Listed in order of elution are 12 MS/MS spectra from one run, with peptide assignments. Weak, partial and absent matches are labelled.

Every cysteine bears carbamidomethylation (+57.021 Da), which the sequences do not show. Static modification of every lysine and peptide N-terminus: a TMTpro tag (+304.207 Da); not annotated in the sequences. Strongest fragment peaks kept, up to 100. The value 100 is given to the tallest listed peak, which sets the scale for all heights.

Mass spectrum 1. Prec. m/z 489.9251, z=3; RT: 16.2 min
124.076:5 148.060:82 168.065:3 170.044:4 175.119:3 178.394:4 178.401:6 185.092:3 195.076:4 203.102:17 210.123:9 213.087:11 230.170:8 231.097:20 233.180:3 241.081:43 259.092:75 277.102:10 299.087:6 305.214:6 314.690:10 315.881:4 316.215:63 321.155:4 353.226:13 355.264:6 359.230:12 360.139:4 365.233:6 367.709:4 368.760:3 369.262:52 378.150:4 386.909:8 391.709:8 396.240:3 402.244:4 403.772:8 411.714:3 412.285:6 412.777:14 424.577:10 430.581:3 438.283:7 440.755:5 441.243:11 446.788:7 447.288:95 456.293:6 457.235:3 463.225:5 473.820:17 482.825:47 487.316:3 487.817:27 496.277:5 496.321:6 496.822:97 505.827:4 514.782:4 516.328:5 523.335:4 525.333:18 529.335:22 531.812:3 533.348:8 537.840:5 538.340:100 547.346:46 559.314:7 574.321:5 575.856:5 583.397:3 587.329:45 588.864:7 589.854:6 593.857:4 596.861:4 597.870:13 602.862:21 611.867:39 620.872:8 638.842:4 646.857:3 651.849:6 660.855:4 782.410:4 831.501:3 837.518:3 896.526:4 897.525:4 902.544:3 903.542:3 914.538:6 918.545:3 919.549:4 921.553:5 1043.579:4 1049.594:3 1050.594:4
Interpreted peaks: 496.82 = b4-H3PO4²⁺; 447.29 = b3-H3PO4²⁺; 148.06 = y1; 259.09 = y2-H2O; 369.26 = b1²⁺; 547.35 = b5-H3PO4²⁺; 587.33 = b5-H2O²⁺; 611.87 = b6-H3PO4²⁺; 231.10 = int TE; 203.10 = int TE-CO; 412.78 = b2²⁺; 213.09 = int TE-H2O; 277.10 = y2; 403.77 = b2-H2O²⁺; 651.85 = b6-H2O²⁺; 305.21 = whole tag; 496.28 = b3²⁺; 660.86 = b6²⁺; 360.14 = y3-H2O; 378.15 = y3
ID: KSS(ph)VTEE
Match confidence: fairly confident, 85%
Other possibilities: KS(ph)SVTEE (doubtful, 15%)
Localization is not certain.
Share of listed intensity explained: 47%
Order not shown by the fragments: none

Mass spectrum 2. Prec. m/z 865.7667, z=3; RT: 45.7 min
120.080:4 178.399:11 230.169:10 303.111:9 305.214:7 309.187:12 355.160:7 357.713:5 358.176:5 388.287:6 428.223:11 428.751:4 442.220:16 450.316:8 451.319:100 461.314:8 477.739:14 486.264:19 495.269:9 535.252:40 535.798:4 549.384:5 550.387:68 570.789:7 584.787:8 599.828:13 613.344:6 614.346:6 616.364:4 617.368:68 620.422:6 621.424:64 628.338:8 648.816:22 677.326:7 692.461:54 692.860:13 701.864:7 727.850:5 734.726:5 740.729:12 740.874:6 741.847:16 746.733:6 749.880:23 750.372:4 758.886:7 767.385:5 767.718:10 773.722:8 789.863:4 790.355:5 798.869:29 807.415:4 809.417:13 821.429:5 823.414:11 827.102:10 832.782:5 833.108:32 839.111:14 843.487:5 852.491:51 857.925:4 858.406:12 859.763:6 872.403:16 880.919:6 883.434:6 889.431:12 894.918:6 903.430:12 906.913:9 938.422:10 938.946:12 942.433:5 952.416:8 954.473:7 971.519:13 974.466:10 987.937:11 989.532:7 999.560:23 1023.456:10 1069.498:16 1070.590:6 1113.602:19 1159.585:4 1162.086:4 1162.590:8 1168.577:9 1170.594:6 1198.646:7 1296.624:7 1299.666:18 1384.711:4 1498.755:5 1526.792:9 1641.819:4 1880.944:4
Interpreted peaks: 451.32 = y1; 550.39 = y2; 617.37 = b3-H3PO4; 621.42 = y3; 692.46 = y4; 852.49 = y5; 535.25 = b7²⁺; 833.11 = prec-H3PO4³⁺; 798.87 = b12²⁺; 999.56 = y6; 749.88 = b12-H3PO4²⁺; 648.82 = b9²⁺; 486.26 = b7-H3PO4²⁺; 1113.60 = y7; 1299.67 = y9; 1069.50 = b7; 741.85 = b11²⁺; 872.40 = b13²⁺; 442.22 = b5²⁺; 477.74 = b6²⁺; 971.52 = b7-H3PO4; 599.83 = b9-H3PO4²⁺; 692.86 = b11-H3PO4²⁺; 309.19 = b3-H3PO4²⁺; 938.95 = b15-H3PO4²⁺; 903.43 = b14-H3PO4²⁺; 823.41 = b13-H3PO4²⁺; 987.94 = b15²⁺; 1023.46 = b16²⁺; 974.47 = b16-H3PO4²⁺; 1526.79 = y11; 303.11 = int CAA; 584.79 = b8²⁺; 628.34 = b10-H3PO4²⁺; 952.42 = b14²⁺; 461.31 = b1; 677.33 = b10²⁺; 355.16 = int PAAD; 954.47 = b6; 1296.62 = b9; 1198.65 = b9-H3PO4; 305.21 = whole tag; 883.43 = b5; 859.76 = prec-H2O³⁺; 1070.59 = b8-H3PO4; 1498.76 = b12-H3PO4; 357.71 = b4-H3PO4²⁺; 358.18 = b3²⁺; 790.36 = b12-NH3²⁺; 1384.71 = b11-H3PO4; 428.75 = b6-H3PO4²⁺; 535.80 = b8-H3PO4²⁺; 120.08 = Imm-F; 789.86 = b12-H2O²⁺; 1641.82 = y12; 1880.94 = y15
ID: RSS(ph)PAADVQGENFCAAVK
Match confidence: fairly confident, 85%
Other possibilities: RS(ph)SPAADVQGENFCAAVK (doubtful, 15%)
Localization is not certain.
Share of listed intensity explained: 75%
Order not shown by the fragments: S2-S3, P4-A5

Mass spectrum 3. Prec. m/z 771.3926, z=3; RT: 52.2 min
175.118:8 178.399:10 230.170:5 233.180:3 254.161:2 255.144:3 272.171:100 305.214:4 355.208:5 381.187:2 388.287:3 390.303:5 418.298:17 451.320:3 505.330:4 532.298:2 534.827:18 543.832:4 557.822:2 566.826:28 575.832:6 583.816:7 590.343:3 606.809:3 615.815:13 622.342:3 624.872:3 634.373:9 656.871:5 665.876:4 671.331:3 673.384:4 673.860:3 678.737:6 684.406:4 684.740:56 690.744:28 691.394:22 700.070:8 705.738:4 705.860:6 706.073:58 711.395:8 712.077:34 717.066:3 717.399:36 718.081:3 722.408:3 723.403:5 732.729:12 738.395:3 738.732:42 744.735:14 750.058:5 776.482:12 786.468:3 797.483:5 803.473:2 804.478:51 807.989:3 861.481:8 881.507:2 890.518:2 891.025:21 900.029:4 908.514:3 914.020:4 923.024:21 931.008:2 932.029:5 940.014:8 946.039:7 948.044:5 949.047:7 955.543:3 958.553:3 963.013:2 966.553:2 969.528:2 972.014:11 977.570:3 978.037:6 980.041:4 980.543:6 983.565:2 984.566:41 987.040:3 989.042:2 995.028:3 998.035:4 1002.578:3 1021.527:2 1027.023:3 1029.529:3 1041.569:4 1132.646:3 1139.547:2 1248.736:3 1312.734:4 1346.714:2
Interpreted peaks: 272.17 = y2; 804.48 = b5; 738.73 = prec-H3PO4³⁺; 984.57 = b7-H3PO4; 566.83 = y7-H3PO4²⁺; 691.39 = b4; 418.30 = b1; 615.82 = y7²⁺; 776.48 = a5; 972.01 = b12-H3PO4²⁺; 634.37 = b3; 175.12 = y1; 583.82 = y7-CH4SO²⁺; 705.86 = y9-H3PO4²⁺; 750.06 = prec-CH4SO³⁺; 355.21 = y3-H3PO4; 390.30 = a1; 673.38 = b4-H2O; 305.21 = whole tag; 505.33 = b2; 807.99 = b10-H3PO4²⁺; 606.81 = y7-H2O²⁺; 255.14 = y2-NH3; 786.47 = b5-H2O; 1132.65 = y7-H3PO4; 254.16 = y2-H2O; 881.51 = b11-H3PO4²⁺
ID: ISEGLPT(ph)PTKM(ox)T(ph)PR
Match confidence: confident, 99%
Share of listed intensity explained: 43%
Order not shown by the fragments: P6-T7, P8-T12

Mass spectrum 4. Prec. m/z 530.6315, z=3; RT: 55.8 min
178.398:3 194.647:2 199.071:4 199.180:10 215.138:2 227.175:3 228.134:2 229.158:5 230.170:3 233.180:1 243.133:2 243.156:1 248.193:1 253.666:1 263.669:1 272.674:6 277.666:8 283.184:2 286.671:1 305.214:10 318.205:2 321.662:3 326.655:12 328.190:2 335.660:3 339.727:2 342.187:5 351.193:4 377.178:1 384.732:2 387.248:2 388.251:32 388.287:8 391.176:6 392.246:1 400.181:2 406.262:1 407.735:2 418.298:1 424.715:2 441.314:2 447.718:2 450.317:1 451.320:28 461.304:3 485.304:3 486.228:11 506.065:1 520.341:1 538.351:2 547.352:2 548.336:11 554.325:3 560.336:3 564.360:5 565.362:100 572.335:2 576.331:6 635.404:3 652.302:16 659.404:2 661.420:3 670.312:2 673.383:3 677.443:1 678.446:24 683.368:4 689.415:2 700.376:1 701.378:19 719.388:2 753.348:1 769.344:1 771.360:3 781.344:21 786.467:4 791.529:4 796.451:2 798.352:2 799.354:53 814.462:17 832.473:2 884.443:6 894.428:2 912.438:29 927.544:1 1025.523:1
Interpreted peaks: 565.36 = y2; 799.35 = b4; 912.44 = b5; 451.32 = y1; 678.45 = y3; 781.34 = b4-H2O; 701.38 = b4-H3PO4; 814.46 = b5-H3PO4; 652.30 = b3-H2O; 486.23 = b1; 548.34 = y2-NH3; 199.18 = int LI-CO; 305.21 = whole tag; 884.44 = a5; 791.53 = y4; 771.36 = a4; 661.42 = y3-NH3; 485.30 = b2-H3PO4; 227.18 = int LI; 283.18 = y2²⁺; 894.43 = b5-H2O; 228.13 = int IN; 339.73 = y3²⁺; 572.34 = b3-H3PO4; 243.13 = int EL; 547.35 = y2-H2O; 670.31 = b3; 215.14 = int EL-CO; 927.54 = b6-H3PO4; 1025.52 = b6
ID: T(ph)PSELINK
Match confidence: confident, 99%
Share of listed intensity explained: 68%
Order not shown by the fragments: P2-S3

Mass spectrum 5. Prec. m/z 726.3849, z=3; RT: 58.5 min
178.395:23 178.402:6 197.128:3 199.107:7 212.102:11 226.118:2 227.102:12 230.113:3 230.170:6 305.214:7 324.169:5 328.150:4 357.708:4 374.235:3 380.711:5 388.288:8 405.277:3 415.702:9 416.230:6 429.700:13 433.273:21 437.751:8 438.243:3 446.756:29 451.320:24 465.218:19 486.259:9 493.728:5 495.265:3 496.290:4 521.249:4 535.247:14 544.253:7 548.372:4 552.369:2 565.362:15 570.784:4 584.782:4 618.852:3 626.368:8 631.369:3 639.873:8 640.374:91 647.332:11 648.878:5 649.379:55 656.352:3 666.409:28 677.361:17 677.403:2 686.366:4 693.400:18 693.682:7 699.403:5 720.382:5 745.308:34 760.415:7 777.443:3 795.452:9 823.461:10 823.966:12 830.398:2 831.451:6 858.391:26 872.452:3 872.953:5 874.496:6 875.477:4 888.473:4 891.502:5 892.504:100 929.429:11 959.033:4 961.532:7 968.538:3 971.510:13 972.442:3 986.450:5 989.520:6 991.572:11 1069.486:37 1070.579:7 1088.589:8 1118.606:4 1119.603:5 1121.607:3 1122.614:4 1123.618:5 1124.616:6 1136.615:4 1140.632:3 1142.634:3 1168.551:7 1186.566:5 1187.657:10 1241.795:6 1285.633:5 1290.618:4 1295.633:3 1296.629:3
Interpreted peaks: 892.50 = y5; 649.38 = y3-NH3; 1069.49 = b8-H2O; 745.31 = b4; 446.76 = y5²⁺; 666.41 = y3; 858.39 = b5; 451.32 = y1; 565.36 = y2; 227.10 = int PE; 212.10 = int AGT-H2O; 991.57 = y6; 647.33 = b4-H3PO4; 929.43 = b6; 1187.66 = b10-H3PO4; 795.45 = y4; 1088.59 = b9-H3PO4; 437.75 = y5-H2O²⁺; 199.11 = int PE-CO; 760.42 = b5-H3PO4; 1168.55 = b9-H2O; 305.21 = whole tag; 831.45 = b6-H3PO4; 874.50 = y5-H2O; 989.52 = b8-H3PO4; 986.45 = b7; 720.38 = prec-H2O³⁺; 1285.63 = b10; 1186.57 = b9; 875.48 = y5-NH3; 328.15 = int PET; 496.29 = y6²⁺; 888.47 = b7-H3PO4; 777.44 = y4-H2O; 438.24 = y5-NH3²⁺; 197.13 = int VP; 230.11 = int AGT; 830.40 = a5
ID: S(ph)TGDIAGTVVPETNK
Match confidence: fairly confident, 85%
Other possibilities: ST(ph)GDIAGTVVPETNK (doubtful, 10%)
Localization is not certain.
Share of listed intensity explained: 52%
Order not shown by the fragments: S1-D4, T8-V9

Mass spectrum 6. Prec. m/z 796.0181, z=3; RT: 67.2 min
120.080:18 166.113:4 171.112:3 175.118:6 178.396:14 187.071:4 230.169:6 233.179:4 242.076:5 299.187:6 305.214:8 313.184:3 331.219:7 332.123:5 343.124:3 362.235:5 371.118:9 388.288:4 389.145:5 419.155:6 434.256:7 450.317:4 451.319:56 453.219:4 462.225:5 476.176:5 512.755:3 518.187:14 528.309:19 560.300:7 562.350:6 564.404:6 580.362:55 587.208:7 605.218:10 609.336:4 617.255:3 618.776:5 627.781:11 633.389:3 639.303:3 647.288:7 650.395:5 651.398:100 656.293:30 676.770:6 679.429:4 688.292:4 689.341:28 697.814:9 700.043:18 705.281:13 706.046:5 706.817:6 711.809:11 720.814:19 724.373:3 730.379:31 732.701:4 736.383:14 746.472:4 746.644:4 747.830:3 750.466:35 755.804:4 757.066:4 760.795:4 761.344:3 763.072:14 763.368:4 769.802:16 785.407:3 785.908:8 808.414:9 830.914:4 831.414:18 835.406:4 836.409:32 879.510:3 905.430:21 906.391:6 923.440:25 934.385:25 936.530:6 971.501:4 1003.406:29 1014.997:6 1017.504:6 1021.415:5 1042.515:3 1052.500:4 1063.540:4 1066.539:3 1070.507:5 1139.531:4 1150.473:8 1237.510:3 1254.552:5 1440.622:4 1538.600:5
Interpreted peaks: 651.40 = y3; 451.32 = y1; 580.36 = y2; 750.47 = y4; 836.41 = b5-H3PO4; 1003.41 = b6-H2O; 689.34 = b4-H3PO4; 934.39 = b5; 923.44 = b6-H3PO4; 120.08 = Imm-F; 1150.47 = b7-H2O; 305.21 = whole tag; 560.30 = b3-H3PO4; 434.26 = b1; 936.53 = y6; 906.39 = a5; 562.35 = y2-H2O; 1538.60 = b11-H3PO4; 1070.51 = b7-H3PO4; 1021.42 = b6; 187.07 = int GE; 633.39 = y3-H2O; 171.11 = int VA; 1237.51 = b8-H3PO4; 879.51 = y5
ID: EGS(ph)EFSFS(ph)DGEVAEK
Match confidence: confident, 99%
Share of listed intensity explained: 46%
Order not shown by the fragments: G2-F5, F7-D9

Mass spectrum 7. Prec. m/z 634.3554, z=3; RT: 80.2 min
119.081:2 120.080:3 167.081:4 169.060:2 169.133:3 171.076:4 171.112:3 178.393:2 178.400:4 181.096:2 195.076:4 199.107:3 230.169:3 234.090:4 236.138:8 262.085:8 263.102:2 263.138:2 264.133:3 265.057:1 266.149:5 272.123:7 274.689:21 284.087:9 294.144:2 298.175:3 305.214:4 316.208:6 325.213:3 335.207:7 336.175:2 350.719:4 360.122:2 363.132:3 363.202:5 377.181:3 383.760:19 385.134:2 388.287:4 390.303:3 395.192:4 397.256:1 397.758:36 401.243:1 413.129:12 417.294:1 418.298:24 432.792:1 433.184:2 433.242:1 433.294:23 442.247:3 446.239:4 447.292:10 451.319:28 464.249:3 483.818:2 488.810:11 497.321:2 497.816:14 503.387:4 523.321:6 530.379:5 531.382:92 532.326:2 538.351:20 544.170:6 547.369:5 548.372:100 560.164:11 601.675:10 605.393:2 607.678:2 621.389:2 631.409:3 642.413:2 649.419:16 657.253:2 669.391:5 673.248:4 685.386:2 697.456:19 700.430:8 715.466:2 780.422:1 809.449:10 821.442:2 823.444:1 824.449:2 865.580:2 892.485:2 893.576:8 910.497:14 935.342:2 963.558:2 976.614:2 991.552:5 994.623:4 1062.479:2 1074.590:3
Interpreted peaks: 548.37 = y2; 531.38 = b2; 451.32 = y1; 418.30 = b1; 274.69 = y2²⁺; 697.46 = b4-H3PO4; 649.42 = y3; 910.50 = y5; 809.45 = y4; 262.09 = int TC; 893.58 = b6-H3PO4; 316.21 = y3-H2O²⁺; 991.55 = b6; 234.09 = int TC-CO; 305.21 = whole tag; 503.39 = a2; 994.62 = b7-H3PO4; 631.41 = y3-H2O; 298.18 = int PVT; 390.30 = a1; 171.11 = int TP-CO; 363.13 = int TCT; 199.11 = int TP; 325.21 = y3²⁺; 1074.59 = b7-H2O; 963.56 = a6; 181.10 = int TP-H2O; 892.49 = b5; 265.06 = int PS(ph)
ID: LLPS(ph)PVTCTPK
Match confidence: confident, 99%
Share of listed intensity explained: 53%
Order not shown by the fragments: P3-P5

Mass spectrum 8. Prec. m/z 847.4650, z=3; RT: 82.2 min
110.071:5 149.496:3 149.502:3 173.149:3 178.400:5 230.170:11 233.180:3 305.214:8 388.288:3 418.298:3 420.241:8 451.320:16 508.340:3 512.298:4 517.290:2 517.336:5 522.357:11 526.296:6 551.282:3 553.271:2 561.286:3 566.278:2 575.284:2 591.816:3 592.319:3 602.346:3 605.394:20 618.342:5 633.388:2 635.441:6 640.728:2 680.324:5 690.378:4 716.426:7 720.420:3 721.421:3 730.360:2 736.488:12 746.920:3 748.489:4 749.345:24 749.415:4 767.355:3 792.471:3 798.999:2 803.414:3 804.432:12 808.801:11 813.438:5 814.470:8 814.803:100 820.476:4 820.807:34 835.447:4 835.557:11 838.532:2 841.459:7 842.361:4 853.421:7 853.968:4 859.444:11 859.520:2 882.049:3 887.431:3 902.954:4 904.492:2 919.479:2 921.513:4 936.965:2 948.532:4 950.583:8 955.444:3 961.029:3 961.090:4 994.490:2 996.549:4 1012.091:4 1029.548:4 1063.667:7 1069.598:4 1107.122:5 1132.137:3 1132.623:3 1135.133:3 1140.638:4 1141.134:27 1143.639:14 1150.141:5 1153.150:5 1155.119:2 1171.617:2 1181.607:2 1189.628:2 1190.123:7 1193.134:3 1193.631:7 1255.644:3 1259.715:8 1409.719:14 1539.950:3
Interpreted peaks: 814.80 = prec-H3PO4³⁺; 749.35 = b4-H2O; 451.32 = y1; 804.43 = b9-H3PO4²⁺; 736.49 = y4; 835.56 = y5; 522.36 = y2; 420.24 = b1; 950.58 = y6; 305.21 = whole tag; 853.42 = b9²⁺; 841.46 = prec-H2O³⁺; 1063.67 = y7; 635.44 = y3; 680.32 = b3; 853.97 = b10-H3PO4²⁺; 996.55 = b13-H3PO4²⁺; 690.38 = b7-H3PO4²⁺; 748.49 = y8²⁺; 902.95 = b10²⁺; 1012.09 = y13-H3PO4²⁺; 767.36 = b4; 961.03 = b12-H3PO4²⁺; 551.28 = b2; 746.92 = b8-H3PO4²⁺; 882.05 = y11-H3PO4²⁺; 904.49 = b11-H3PO4²⁺; 730.36 = b7-H2O²⁺; 838.53 = y10-H3PO4²⁺
ID: DMESPT(ph)KLDVTLAK
Match confidence: leaning, 70%
Other possibilities: DMES(ph)PTKLDVTLAK (doubtful, 30%)
Localization is not certain.

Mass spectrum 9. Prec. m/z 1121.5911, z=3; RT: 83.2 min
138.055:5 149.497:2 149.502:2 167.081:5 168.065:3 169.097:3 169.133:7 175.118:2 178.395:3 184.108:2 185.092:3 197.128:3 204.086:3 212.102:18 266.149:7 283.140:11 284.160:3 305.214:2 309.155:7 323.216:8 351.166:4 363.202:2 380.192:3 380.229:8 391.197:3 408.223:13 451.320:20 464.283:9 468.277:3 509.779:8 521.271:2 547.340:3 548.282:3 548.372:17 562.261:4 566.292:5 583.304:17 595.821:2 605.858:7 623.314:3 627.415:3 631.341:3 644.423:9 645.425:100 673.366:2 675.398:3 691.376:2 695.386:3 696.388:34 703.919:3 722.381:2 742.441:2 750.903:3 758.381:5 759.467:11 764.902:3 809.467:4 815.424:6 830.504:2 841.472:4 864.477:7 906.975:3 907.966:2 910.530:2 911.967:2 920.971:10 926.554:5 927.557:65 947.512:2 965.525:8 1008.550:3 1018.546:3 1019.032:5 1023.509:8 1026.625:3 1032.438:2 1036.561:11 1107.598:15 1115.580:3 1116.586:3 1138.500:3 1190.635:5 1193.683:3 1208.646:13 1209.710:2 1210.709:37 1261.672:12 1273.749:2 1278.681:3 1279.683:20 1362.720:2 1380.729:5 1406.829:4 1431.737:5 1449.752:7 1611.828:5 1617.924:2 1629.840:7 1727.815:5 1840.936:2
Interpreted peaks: 645.43 = y3; 927.56 = y6; 1210.71 = y9; 696.39 = b3; 451.32 = y1; 1279.68 = b10; 212.10 = int PN; 548.37 = y2; 583.30 = b2; 1107.60 = b8; 408.22 = int PNPV; 1208.65 = b9; 1261.67 = b10-H2O; 283.14 = int PAN; 759.47 = y4; 1036.56 = b7; 464.28 = y6²⁺; 965.53 = b6; 323.22 = y3²⁺; 266.15 = int VPS-H2O; 1449.75 = b12-H3PO4; 605.86 = y9²⁺; 864.48 = b5; 309.16 = int PNP; 169.13 = int PV-CO; 1727.82 = b14-H2O; 1190.64 = b9-H2O; 566.29 = int PSVPAN; 167.08 = int PS-H2O; 1380.73 = b11; 1406.83 = y11; 809.47 = y13²⁺; 284.16 = int VPS; 627.42 = y3-H2O; 468.28 = b1; 380.19 = int PANP; 1115.58 = prec-H2O³⁺; 169.10 = int PA; 1018.55 = b7-H2O; 1026.63 = y7; 1193.68 = y9-NH3; 703.92 = y11²⁺; 197.13 = int PV; 185.09 = int PS; 305.21 = whole tag; 830.50 = y5; 1617.92 = y13; 1362.72 = b11-H2O; 947.51 = b6-H2O; 742.44 = y4-NH3; 910.53 = y6-NH3; 184.11 = int PN-CO
ID: YDIPATAATATS(ph)PTPNPVPSVPANPPK
Match confidence: fairly confident, 90%
Other possibilities: YDIPATAATATSPT(ph)PNPVPSVPANPPK (doubtful, 5%)
Localization is not certain.
Share of listed intensity explained: 76%
Order not shown by the fragments: P4-A5, S12-T14, P15-N16, P17-V18, P19-S20

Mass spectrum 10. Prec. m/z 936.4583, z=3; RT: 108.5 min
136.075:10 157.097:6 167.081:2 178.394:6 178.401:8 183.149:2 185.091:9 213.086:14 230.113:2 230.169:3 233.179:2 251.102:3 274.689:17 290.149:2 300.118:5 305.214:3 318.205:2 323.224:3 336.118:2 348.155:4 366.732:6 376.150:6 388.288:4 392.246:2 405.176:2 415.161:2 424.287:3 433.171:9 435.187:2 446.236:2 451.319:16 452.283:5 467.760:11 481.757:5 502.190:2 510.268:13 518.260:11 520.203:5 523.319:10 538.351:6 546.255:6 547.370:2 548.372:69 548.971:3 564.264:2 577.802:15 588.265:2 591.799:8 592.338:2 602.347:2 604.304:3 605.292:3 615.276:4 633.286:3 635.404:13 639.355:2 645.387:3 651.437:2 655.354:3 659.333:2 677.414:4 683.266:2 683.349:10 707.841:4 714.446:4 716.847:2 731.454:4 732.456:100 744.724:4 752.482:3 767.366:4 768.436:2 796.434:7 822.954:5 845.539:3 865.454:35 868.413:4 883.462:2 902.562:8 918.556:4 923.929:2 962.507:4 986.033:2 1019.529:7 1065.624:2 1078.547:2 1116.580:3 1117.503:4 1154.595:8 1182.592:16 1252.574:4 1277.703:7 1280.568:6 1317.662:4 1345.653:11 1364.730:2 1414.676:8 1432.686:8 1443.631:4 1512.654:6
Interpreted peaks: 732.46 = y4; 548.37 = y2; 865.45 = b5-H3PO4; 274.69 = y2²⁺; 451.32 = y1; 1182.59 = b8-H3PO4; 213.09 = int PD; 635.40 = y3; 1345.65 = b9-H3PO4; 136.08 = Imm-Y; 683.35 = b3; 523.32 = b2; 185.09 = int SP; 433.17 = int PDYG; 902.56 = y6; 1432.69 = b10-H3PO4; 796.43 = b4; 1019.53 = b7-H3PO4; 1277.70 = y9; 1280.57 = b8; 366.73 = y4²⁺; 1512.65 = b10-H2O; 376.15 = int PDY; 157.10 = int SP-CO; 546.26 = int PDYGL; 452.28 = b1; 300.12 = int SPD; 1443.63 = b9; 1117.50 = b7; 348.16 = int YSP; 714.45 = y4-H2O; 1252.57 = a8; 962.51 = b6-H3PO4; 305.21 = whole tag; 845.54 = y5; 251.10 = int YS; 655.35 = a3; 424.29 = a1; 318.21 = y3²⁺; 1065.62 = y7; 768.44 = a4; 1364.73 = y10; 639.36 = y9²⁺; 336.12 = int DYG; 167.08 = int SP-H2O
ID: FACLS(ph)PGYYSPDYGLPSPK
Match confidence: confident, 99%
Share of listed intensity explained: 68%
Order not shown by the fragments: S5-G7, P11-D12

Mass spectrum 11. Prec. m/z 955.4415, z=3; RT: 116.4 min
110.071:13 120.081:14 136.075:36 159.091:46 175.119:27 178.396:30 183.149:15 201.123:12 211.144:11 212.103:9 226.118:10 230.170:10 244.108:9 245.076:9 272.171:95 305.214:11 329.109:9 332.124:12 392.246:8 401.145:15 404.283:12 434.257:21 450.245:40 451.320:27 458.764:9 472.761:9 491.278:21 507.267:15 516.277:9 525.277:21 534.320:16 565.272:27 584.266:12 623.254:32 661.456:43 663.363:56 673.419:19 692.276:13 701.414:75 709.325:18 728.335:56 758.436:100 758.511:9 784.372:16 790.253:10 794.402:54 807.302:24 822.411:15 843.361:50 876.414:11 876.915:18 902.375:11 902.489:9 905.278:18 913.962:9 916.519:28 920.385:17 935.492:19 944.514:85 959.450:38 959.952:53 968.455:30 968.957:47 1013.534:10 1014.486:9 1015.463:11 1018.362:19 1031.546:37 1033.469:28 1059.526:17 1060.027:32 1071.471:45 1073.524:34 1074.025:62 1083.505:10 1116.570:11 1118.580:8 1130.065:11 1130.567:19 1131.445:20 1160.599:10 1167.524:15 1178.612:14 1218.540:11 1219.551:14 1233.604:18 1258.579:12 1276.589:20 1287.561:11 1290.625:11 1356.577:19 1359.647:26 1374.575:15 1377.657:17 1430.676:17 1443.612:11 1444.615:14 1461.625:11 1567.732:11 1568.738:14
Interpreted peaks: 758.44 = b5; 272.17 = y2; 944.51 = b6; 701.41 = b4; 159.09 = Imm-W; 1031.55 = b7; 623.25 = y5; 916.52 = a6; 1033.47 = y9-H3PO4; 175.12 = y1; 1359.65 = b11-H2O; 807.30 = y7-H3PO4; 434.26 = b1; 525.28 = y5-H3PO4; 491.28 = b2; 1131.45 = y9; 1276.59 = y12-H3PO4; 673.42 = a4; 1018.36 = y8; 905.28 = y7; 1233.60 = b9; 920.39 = y8-H3PO4; 1377.66 = b11; 1374.58 = y12; 692.28 = y6-H3PO4; 1290.63 = b10; 305.21 = whole tag; 1013.53 = b7-H2O; 790.25 = y6; 1118.58 = b8
ID: EGPLGWSSDGSLGSVLLDS(ph)PSS(ph)PR
Match confidence: fairly confident, 85%
Other possibilities: EGPLGWSSDGSLGSVLLDS(ph)PS(ph)SPR (doubtful, 10%)
Localization is not certain.
Share of listed intensity explained: 39%
Order not shown by the fragments: P3-L4, G13-V15, P20-S22

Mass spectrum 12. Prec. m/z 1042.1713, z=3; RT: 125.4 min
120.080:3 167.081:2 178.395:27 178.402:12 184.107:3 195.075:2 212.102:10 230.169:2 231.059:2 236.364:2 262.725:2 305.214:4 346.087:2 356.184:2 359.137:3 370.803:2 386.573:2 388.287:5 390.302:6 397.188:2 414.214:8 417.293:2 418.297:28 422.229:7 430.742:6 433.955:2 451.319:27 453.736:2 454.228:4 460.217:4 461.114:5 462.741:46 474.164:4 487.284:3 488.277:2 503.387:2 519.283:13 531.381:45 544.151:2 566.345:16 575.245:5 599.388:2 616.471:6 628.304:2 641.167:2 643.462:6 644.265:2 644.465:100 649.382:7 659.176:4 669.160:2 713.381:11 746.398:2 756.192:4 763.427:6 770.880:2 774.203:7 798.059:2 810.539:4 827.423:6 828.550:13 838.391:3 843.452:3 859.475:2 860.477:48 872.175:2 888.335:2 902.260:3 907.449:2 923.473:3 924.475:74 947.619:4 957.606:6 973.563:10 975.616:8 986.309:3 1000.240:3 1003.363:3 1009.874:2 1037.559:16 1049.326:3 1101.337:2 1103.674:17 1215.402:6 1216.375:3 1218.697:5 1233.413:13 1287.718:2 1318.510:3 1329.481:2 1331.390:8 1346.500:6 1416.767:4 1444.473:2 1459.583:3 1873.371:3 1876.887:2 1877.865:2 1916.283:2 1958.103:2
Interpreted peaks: 644.47 = b3; 924.48 = y5; 860.48 = y5-CH4SO; 462.74 = y5²⁺; 531.38 = b2; 418.30 = b1; 451.32 = y1; 1103.67 = b7; 1037.56 = y6; 566.35 = y2; 519.28 = y6²⁺; 828.55 = b5; 713.38 = y3; 973.56 = y6-CH4SO; 212.10 = int PN; 975.62 = b6; 414.21 = y4²⁺; 649.38 = y3-CH4SO; 957.61 = b6-H2O; 763.43 = y4-CH4SO; 390.30 = a1; 430.74 = y5-CH4SO²⁺; 827.42 = y4; 616.47 = a3; 461.11 = int DDDD; 1218.70 = b8; 575.25 = int PSFQD; 947.62 = a6; 460.22 = int PSFQ; 305.21 = whole tag; 1416.77 = b10-H3PO4; 810.54 = b5-H2O; 474.16 = int PNM(ox)D; 454.23 = y5-NH3²⁺; 487.28 = y6-CH4SO²⁺; 184.11 = int PN-CO; 120.08 = Imm-F; 359.14 = int PNM(ox); 346.09 = int DDD; 1876.89 = b14-H3PO4; 1287.72 = b9-H3PO4; 453.74 = y5-H2O²⁺; 907.45 = y5-NH3; 503.39 = a2; 231.06 = int DD
ID: ILLPSFQDS(ph)EDDDDILPNM(ox)DK
Match confidence: confident, 99%
Share of listed intensity explained: 75%
Order not shown by the fragments: P4-S5, S9-I15

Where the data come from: Source species: Homo sapiens. Sample conditions: extract: phosphopeptide enrichment (Fe-NTA). For digestion, trypsin was used. The instrument was Orbitrap Fusion Lumos, and the fragmentation method was HCD.